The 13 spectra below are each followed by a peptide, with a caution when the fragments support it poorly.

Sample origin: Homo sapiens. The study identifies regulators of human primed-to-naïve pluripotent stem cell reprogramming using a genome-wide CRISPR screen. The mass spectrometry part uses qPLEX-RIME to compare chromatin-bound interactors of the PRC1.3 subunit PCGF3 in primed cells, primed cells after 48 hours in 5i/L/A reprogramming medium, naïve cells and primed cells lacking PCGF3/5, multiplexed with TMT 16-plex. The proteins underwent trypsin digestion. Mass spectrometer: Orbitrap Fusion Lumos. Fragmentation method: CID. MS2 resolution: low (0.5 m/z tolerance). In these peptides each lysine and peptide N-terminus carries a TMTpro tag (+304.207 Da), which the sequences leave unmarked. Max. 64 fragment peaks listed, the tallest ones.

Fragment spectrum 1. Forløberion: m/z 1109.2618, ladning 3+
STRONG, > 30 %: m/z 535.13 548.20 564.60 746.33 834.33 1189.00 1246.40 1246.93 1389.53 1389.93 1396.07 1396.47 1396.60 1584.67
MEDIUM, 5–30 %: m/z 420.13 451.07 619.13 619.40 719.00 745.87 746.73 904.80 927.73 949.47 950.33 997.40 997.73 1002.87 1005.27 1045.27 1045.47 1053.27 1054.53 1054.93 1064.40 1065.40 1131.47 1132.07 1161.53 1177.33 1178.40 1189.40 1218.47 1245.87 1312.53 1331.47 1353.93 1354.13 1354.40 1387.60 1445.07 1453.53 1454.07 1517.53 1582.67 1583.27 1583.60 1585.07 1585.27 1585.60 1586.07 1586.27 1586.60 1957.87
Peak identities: 451.07 [y1], 548.20 [y2], 619.13 [y3], 834.33 [y5], 949.47 [y6], 1064.40 [y7], 1177.33 [y8], 904.80 [y11++], 997.73 [y13++], 1054.53 [y14++], 1161.53 [y16++], 1396.07 [y21++], 1453.53 [y22++], 420.13 [b1], 535.13 [b2], 1005.27 [b7], 1218.47 [b9], 1331.47 [b10], 1517.53 [b12], 1131.47 [b16++], 1189.00 [b17++], 1246.40 [b18++], 1354.40 [b20++], 1389.93 [b21++], 1045.47 [y14-H2O++], 950.33 [y6 isotope]
Sequence: DDPSQSANVLGEAQKLN[+0.9840]DSQAPK
Estimated confidence: 95%
Formula: C123[13C]21H236N32[15N]6O50
Precursor mass error: +0.5 ppm
Share of listed intensity explained: 47%
Protein match: Immunoglobulin G-binding protein A (spa, P38507)
Neutral mass: 3324.764 Da
Order not fixed by the main ion series: P3-A7, N8-V9, G11-E12, A13-K15, S19-Q20

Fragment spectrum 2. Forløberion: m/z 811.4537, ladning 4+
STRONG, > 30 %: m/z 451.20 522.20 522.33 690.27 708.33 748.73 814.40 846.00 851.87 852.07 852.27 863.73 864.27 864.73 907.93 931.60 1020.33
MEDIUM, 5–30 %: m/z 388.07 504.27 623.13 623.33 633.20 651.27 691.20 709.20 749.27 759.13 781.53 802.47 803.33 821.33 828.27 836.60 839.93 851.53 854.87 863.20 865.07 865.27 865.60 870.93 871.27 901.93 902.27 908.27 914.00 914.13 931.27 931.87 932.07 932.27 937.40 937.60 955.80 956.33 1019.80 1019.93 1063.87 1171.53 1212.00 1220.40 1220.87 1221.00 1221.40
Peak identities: no ion series assigned
Sequence: unassigned
Neutral mass: 3241.786 Da

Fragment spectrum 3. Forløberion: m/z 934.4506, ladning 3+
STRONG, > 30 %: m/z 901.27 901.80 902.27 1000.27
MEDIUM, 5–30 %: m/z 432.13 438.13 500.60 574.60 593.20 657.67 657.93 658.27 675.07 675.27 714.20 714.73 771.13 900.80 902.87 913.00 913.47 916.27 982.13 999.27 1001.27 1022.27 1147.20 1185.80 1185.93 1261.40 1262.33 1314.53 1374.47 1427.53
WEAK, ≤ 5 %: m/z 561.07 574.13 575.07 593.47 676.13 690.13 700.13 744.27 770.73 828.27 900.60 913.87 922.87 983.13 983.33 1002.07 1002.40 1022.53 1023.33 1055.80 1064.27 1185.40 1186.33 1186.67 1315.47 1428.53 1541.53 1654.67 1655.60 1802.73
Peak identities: 432.13 [y3], 561.07 [y4], 675.27 [y5], 1000.27 [y8], 500.60 [y8++], 574.13 [y9++], 1261.40 [y10], 1374.47 [y11], 744.27 [y12++], 999.27 [y16++], 690.13 [b3], 1022.27 [b6], 1314.53 [b8], 1427.53 [b9], 714.73 [b9++], 770.73 [b10++], 1654.67 [b11], 901.80 [b12++], 657.93 [b8++ or y5-NH3], 676.13 [y5 isotope], 1001.27 [y8 isotope], 1262.33 [y10 isotope], 1315.47 [b8 isotope], 1428.53 [b9 isotope], 1655.60 [b11 isotope]
Sequence: EQQNAFYEILNM[+15.9949]PN[+0.9840]LNEEQR
Estimated confidence: 70%
Other candidates: EQQNAFYEILN[+0.9840]M[+15.9949]PNLNEEQR (10%); EQQNAFYEILNM[+15.9949]PNLN[+0.9840]EEQR (5%)
The doubt is over which residue is modified.
Protein match: Immunoglobulin G-binding protein A (spa, P38507)
Neutral mass: 2800.330 Da

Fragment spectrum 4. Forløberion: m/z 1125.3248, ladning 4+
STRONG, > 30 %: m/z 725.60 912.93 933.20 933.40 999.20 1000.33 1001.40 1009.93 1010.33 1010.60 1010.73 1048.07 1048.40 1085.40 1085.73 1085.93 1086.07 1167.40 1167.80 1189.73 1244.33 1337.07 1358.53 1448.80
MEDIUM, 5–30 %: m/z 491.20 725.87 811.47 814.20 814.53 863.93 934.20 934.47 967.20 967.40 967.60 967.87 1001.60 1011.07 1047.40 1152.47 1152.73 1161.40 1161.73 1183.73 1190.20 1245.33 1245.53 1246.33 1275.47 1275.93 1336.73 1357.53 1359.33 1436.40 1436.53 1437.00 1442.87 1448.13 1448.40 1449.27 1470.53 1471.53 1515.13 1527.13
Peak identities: 999.20 [y8], 1244.33 [y10], 1357.53 [y11], 1470.53 [y12], 1336.73 [y28+++], 491.20 [b2], 933.20 [b6], 814.53 [b9++], 863.93 [b15+++], 912.93 [b16+++], 967.20 [b17+++], 1515.13 [b18++], 1010.33 [b18+++], 1048.07 [b19+++], 1085.73 [b20+++], 1167.40 [b22+++], 1275.47 [b25+++], 1245.33 [y10 isotope], 1471.53 [y12 isotope]
Sequence: ADAQQN[+0.9840]KFN[+0.9840]KDQQSAFYEILNMPNLNEEQR
Estimated confidence: 15%
Other candidates: ADAQQN[+0.9840]KFNKDQQSAFYEILNMPNLN[+0.9840]EEQR (5%); ADAQQN[+0.9840]KFNKDQQSAFYEILNMPN[+0.9840]LNEEQR (5%)
The doubt is over which residue is modified.
Neutral mass: 4497.270 Da

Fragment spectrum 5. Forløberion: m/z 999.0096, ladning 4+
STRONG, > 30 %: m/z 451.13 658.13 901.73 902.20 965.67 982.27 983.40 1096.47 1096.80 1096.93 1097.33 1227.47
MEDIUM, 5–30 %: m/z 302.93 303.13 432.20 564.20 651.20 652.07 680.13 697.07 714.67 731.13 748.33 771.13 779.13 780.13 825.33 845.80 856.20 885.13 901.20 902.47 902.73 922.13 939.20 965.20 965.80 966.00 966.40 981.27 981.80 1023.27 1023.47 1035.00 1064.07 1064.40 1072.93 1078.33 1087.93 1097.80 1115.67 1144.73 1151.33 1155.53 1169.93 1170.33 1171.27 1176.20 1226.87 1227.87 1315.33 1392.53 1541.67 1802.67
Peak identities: 451.13 [y1], 564.20 [y2], 651.20 [y3], 1096.93 [y7], 731.13 [y16+++], 1169.93 [y17++], 1226.87 [y18++], 1144.73 [y26+++], 1023.47 [b6], 1541.67 [b10], 1802.67 [b12], 902.20 [b12++], 1064.40 [b15++], 1392.53 [b20++]
Sequence: EQQN[+0.9840]AFYEILNM[+15.9949]PNLNEEQRNGFIQSLK
Estimated confidence: 45%
Other candidates: EQ[+0.9840]QNAFYEILNM[+15.9949]PNLNEEQRNGFIQSLK (25%); EQQ[+0.9840]NAFYEILNM[+15.9949]PNLNEEQRNGFIQSLK (20%)
The doubt is over which residue is modified.
Protein match: Immunoglobulin G-binding protein A (spa, P38507)
Neutral mass: 3992.009 Da

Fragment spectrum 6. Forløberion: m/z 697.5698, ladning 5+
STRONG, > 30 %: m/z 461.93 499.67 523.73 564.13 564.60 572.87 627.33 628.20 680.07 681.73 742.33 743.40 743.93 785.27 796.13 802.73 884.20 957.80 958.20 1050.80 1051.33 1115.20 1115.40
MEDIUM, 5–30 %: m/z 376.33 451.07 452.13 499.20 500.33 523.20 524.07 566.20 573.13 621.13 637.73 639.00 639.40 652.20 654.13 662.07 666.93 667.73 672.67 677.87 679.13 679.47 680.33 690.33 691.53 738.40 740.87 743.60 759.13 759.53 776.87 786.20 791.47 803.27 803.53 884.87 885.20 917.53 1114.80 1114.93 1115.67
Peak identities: 681.73 [y11++], 738.40 [y12++], 802.73 [y13++], 884.87 [y14++], 958.20 [y15++], 1050.80 [y17++], 1115.20 [y18++], 743.93 [y18+++], 566.20 [b2], 564.60 [b4++]
Sequence: FNKEQQN[+0.9840]AFYEILHLPNLNEEQR
Estimated confidence: 60%
Other candidates: FNKEQQ[+0.9840]NAFYEILHLPNLNEEQR (25%); FNKEQQNAFYEILHLPNLNEEQR isolated at M+1 (5%)
Protein match: Immunoglobulin G-binding protein A (spa, P38507)
Neutral mass: 3482.813 Da

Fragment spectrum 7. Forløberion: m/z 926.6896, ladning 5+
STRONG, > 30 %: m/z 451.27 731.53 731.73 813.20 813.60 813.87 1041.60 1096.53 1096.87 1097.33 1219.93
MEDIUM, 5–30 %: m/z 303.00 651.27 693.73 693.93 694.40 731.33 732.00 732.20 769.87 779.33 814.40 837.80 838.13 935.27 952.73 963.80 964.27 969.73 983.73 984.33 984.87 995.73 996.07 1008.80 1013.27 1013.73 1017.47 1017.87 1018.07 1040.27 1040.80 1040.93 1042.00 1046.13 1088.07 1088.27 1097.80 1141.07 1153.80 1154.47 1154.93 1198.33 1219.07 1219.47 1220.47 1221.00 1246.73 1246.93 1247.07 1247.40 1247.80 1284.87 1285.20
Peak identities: 451.27 [y1], 651.27 [y3], 779.33 [y4], 731.53 [y16+++], 1219.07 [y18++], 838.13 [b9++], 1040.80 [b12++], 1097.33 [b13++], 1219.93 [b15++], 813.20 [y18+++ or y11++], 1096.53 [y7 or y16++]
Sequence: FNKDQQSAFYEILNMPNLNEEQRN[+0.9840]GFIQSLK
Estimated confidence: 55%
Other candidates: FNKDQQSAFYEILNMPNLNEEQRNGFIQ[+0.9840]SLK (10%)
The doubt is over which residue is modified.
Neutral mass: 4628.412 Da

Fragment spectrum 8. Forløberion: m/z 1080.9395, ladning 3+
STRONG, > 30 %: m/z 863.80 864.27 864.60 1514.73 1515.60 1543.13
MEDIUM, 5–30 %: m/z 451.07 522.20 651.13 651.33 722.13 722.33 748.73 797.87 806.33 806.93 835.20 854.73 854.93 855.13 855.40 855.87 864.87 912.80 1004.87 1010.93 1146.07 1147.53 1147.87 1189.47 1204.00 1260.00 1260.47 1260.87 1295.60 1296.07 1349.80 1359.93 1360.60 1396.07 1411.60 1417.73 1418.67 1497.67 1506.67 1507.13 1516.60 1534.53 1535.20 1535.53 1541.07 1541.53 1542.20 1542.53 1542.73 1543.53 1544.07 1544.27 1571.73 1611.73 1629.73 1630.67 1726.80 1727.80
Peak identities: 451.07 [y1], 522.20 [y2], 651.33 [y3], 722.13 [y4], 835.20 [y5], 1417.73 [y11], 1514.73 [y12], 1629.73 [y13], 1146.07 [y16++], 1189.47 [y17++], 1411.60 [y21++], 1726.80 [b10], 863.80 [b10++], 912.80 [b11++], 1010.93 [b13++], 1147.53 [b16++], 1204.00 [b17++], 1260.47 [b18++], 1296.07 [b19++], 1360.60 [b20++], 1396.07 [b21++], 1497.67 [y12-NH3], 806.33 [b9++ or y13-H2O++], 1611.73 [b9 or y13-H2O], 1418.67 [y11 isotope], 1515.60 [y12 isotope], 1727.80 [b10 isotope]
Sequence: NGFIQSLKDDPS[-18.0106]QSANLLAEAK
Estimated confidence: 70%
Other candidates: NGFIQSLKDDPSQS[-18.0106]ANLLAEAK (15%)
The doubt is over which residue is modified.
Protein match: Immunoglobulin G-binding protein A (spa, P38507)
Neutral mass: 3239.797 Da

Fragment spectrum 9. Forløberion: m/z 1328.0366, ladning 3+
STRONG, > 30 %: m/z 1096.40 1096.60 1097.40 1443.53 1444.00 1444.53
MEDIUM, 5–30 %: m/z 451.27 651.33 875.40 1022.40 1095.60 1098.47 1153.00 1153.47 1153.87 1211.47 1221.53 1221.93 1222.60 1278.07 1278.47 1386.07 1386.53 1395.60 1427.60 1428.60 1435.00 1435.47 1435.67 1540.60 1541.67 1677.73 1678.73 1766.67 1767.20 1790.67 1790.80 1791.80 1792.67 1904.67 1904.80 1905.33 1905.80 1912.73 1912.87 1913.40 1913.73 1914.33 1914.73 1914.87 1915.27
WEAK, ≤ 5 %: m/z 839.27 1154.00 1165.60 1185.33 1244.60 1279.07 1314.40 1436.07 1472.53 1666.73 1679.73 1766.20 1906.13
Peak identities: 451.27 [y1], 651.33 [y3], 1211.47 [y8], 1153.47 [y17++], 1221.93 [y18++], 1278.47 [y19++], 1022.40 [b6], 1185.33 [b7], 1314.40 [b8], 1427.60 [b9], 1540.60 [b10], 1677.73 [b11], 839.27 [b11++], 1790.80 [b12], 1386.07 [b20++], 1444.00 [b21++], 1766.67 [b27++], 1096.40 [y7 or y16++], 1435.00 [b21-H2O++ or b21-NH3++], 1428.60 [b9 isotope], 1541.67 [b10 isotope], 1678.73 [b11 isotope], 1791.80 [b12 isotope]
Sequence: EQQNAFYEILHLPNLNEEQRN[+0.9840]GFIQSLK
Estimated confidence: 60%
Other candidates: EQQNAFYEILHLPNLNEEQRNGFIQ[+0.9840]SLK (20%)
The doubt is over which residue is modified.
Neutral mass: 3981.088 Da

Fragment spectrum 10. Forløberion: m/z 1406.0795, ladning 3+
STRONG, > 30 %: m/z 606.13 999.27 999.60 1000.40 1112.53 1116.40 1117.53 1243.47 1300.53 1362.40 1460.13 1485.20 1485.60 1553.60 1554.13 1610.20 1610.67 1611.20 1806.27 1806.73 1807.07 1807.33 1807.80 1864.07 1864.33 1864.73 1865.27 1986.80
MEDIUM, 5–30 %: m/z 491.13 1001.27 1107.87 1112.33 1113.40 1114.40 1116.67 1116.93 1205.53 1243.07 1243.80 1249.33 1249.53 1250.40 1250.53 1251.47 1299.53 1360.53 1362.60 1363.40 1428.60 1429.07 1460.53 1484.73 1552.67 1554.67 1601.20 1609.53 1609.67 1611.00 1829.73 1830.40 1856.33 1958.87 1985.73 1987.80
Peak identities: 999.27 [y8], 1112.53 [y9], 1249.53 [y10], 1362.60 [y11], 1243.47 [y20++], 1806.27 [y24++], 491.13 [b2], 606.13 [b3], 1116.40 [b11++], 1484.73 [b17++], 1552.67 [b18++], 1609.53 [b19++], 1299.53 [b6 or b25-H2O+++]
Sequence: ADN[+0.9840]KFNKEQQNAFYEILHLPNLNEEQR
Estimated confidence: 45%
Other candidates: ADNKFN[+0.9840]KEQQNAFYEILHLPNLNEEQR (20%); ADNKFNKEQQN[+0.9840]AFYEILHLPNLNEEQR (5%); ADNKFNKEQ[+0.9840]QNAFYEILHLPNLNEEQR (5%)
The doubt is over which residue is modified.
Protein match: Immunoglobulin G-binding protein A (spa, P38507)
Neutral mass: 4215.217 Da

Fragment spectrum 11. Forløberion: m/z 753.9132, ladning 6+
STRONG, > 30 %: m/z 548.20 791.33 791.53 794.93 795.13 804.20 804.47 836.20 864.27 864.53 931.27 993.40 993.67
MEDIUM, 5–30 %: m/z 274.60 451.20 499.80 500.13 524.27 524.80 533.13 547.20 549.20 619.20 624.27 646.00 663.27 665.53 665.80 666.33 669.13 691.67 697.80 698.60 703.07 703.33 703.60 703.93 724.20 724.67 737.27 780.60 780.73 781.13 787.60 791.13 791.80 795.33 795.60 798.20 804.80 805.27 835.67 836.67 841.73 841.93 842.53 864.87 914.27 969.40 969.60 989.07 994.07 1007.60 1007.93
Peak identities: 451.20 [y1], 548.20 [y2], 835.67 [y5], 931.27 [y21+++], 624.27 [b3], 737.27 [b4], 864.53 [b10++], 969.60 [y12++ or y22+++], 549.20 [y2 isotope]
Sequence: N[+0.9840]GFIQSLKDDPSQSANVLGEAQKLNDSQ[+0.9840]APK
Estimated confidence: 35%
Other candidates: N[+0.9840]GFIQSLKDDPSQSANVLGEAQKLN[+0.9840]DSQAPK (10%); N[+0.9840]GFIQSLKDDPSQSANVLGEAQ[+0.9840]KLNDSQAPK (5%); N[+0.9840]GFIQSLKDDPSQSAN[+0.9840]VLGEAQKLNDSQAPK (5%)
The doubt is over which residue is modified.
Neutral mass: 4517.436 Da

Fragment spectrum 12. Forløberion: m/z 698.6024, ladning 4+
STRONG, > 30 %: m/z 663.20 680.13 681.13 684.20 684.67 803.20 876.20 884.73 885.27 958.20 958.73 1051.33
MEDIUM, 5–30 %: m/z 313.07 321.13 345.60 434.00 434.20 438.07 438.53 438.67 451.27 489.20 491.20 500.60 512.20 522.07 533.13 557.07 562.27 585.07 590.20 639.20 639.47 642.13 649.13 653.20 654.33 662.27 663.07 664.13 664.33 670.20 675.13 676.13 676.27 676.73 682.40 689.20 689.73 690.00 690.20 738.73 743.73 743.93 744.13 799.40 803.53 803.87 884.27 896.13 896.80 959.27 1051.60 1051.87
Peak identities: 676.27 [y5], 682.40 [y11++], 803.20 [y13++], 884.73 [y14++], 958.20 [y15++], 663.20 [y16+++], 1051.33 [y17++], 434.20 [b1], 662.27 [a3], 562.27 [y4 or b2], 876.20 [b5 or y14-H2O++]
Sequence: EQQN[+0.9840]AFYEILHLPNLNEEQ[+0.9840]R
Estimated confidence: 35%
Other candidates: EQQN[+0.9840]AFYEILHLPNLN[+0.9840]EEQR (30%); EQQN[+0.9840]AFYEILHLPN[+0.9840]LNEEQR (20%)
The doubt is over which residue is modified.
Protein match: Immunoglobulin G-binding protein A (spa, P38507)
Neutral mass: 2790.380 Da

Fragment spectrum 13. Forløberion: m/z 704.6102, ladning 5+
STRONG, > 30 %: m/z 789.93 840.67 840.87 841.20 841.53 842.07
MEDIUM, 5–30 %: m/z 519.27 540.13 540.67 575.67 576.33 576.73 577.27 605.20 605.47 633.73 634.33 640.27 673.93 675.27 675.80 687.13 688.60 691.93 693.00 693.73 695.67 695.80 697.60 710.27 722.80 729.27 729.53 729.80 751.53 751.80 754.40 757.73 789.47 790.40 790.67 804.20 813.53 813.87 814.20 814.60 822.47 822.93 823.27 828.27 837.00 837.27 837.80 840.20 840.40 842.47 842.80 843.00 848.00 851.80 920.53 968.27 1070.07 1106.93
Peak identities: 605.20 [y3], 790.67 [y13+++], 789.93 [b13+++]
Sequence: KLNDAQAPKEEDN[+0.9840]N[+0.9840]KPGK
Estimated confidence: 30%
Other candidates: KLN[+0.9840]DAQAPKEEDNN[+0.9840]KPGK (30%); KLNDAQAPKEEDN[+0.9840]NKPGK isolated at M+1 (15%); KLNDAQ[+0.9840]APKEEDN[+0.9840]NKPGK (10%)
Neutral mass: 3518.015 Da